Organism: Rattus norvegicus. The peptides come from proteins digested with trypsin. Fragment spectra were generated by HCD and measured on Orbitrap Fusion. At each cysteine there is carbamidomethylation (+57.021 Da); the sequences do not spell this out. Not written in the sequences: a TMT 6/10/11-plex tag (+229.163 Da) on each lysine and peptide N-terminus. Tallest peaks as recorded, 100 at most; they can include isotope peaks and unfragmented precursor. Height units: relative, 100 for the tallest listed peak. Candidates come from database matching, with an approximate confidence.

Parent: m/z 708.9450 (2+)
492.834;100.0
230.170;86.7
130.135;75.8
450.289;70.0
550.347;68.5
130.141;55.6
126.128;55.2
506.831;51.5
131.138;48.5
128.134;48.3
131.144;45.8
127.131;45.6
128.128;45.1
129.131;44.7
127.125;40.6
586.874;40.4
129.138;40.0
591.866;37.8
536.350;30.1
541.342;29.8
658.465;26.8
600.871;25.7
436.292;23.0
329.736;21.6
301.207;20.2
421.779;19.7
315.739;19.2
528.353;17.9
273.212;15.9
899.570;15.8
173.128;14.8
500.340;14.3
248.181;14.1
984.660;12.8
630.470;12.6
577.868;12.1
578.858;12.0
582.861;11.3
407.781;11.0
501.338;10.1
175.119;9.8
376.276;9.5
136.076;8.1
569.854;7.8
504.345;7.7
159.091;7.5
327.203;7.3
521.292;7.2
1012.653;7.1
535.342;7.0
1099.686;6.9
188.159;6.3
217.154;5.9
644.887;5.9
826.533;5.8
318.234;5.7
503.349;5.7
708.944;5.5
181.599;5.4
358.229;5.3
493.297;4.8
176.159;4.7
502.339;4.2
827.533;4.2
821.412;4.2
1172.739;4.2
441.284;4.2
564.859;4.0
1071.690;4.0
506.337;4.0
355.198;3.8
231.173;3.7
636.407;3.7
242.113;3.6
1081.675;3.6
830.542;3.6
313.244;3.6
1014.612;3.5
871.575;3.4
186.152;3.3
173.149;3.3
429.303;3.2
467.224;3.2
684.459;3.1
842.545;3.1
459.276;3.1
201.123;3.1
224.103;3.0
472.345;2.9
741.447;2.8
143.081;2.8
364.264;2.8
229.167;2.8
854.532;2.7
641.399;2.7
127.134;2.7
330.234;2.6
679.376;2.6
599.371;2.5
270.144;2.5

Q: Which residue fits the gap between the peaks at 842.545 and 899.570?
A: Gap of 57.025 observed, consistent with residue mass 57.021 for glycine (G).

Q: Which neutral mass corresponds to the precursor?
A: M = (m/z − 1.00728) × 2 = 1415.875 Da.

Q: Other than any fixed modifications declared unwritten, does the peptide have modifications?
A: No.

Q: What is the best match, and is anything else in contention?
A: AKPSGISTVV
Conf.: very high, 99%

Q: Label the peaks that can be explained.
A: 217.154 = y2+, 301.207 = b1+, 658.465 = b2+, 842.545 = b4+, 899.570 = b5+, 450.289 = b5++, 1012.653 = b6+, 506.831 = b6++, 1099.686 = b7+, 550.347 = b7++, 600.871 = b8++, 441.284 = b5-H2O++, 1081.675 = b7-H2O+, 541.342 = b7-H2O++, 591.866 = b8-H2O++, 641.399 = b9-H2O++, 273.212 = a1+, 630.470 = a2+, 871.575 = a5+, 984.660 = a6+, 1071.690 = a7+, 708.944 = parent++, 224.103 = internal PSG-H2O, 242.113 = internal PSG, 355.198 = internal PSGI, 599.371 = internal KPSG, 230.170 = tag ion, 126.128 = reporter, 127.125 = reporter, 127.131 = reporter, 127.134 = reporter, 128.128 = reporter, 128.134 = reporter, 129.131 = reporter, 129.138 = reporter, 130.135 = reporter, 130.141 = reporter, 131.138 = reporter, 131.144 = reporter, 231.173 = tag ion isotope

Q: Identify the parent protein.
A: IQ motif and Sec7 domain ArfGEF 1 (Iqsec1, A0ABK0M7V6), residues 1194 to 1203.

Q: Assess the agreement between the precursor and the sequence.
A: The calculated value is m/z 708.9450, and the resulting error is +0.1 ppm.